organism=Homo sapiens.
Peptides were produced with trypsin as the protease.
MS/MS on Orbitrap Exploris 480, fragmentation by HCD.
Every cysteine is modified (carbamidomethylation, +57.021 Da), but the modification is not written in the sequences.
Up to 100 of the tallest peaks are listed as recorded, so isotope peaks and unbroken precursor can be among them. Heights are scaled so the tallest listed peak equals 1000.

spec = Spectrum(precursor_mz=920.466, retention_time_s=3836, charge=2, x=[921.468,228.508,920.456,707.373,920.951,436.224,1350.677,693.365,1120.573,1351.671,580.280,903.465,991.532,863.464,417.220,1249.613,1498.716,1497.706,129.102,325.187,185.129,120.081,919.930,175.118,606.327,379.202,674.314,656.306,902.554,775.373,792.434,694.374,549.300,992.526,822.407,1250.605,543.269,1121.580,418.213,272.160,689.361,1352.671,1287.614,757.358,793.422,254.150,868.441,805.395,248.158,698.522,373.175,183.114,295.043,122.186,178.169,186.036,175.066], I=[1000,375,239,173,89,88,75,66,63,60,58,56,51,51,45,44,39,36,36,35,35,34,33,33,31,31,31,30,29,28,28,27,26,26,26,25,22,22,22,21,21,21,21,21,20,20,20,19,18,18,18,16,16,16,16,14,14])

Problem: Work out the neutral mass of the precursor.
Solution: Taking the proton mass 1.00728 off the m/z and then multiplying by 2 gives 1838.917 Da.

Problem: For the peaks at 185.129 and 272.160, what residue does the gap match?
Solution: The match is serine (S): gap 87.031, residue mass 87.032.

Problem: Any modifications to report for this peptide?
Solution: No, none to report.

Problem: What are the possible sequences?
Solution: LASAFTEEQAVLYNQR
Est. probability: 99%

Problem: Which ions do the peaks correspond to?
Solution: 120.081 immonium F; 175.118 y(1)+; 185.129 b(2)+; 254.150 b(3)-H2O+; 272.160 b(3)+; 325.187 b(4)-H2O+; 417.220 y(3)+; 580.280 y(4)+; 693.365 y(5)+; 694.374 y(5)+ 13C; 792.434 y(6)+; 863.464 y(7)+; 991.532 y(8)+; 1120.573 y(9)+; 1121.580 y(9)+ 13C; 1249.613 y(10)+; 1350.677 y(11)+; 1351.671 y(11)+ 13C; 1352.671 y(11)+ 13C2; 1497.706 y(12)+; 1498.716 y(12)+ 13C

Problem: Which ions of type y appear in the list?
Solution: y1, y3, y4, y5, y6, y7, y8, y9, y10, y11 and y12.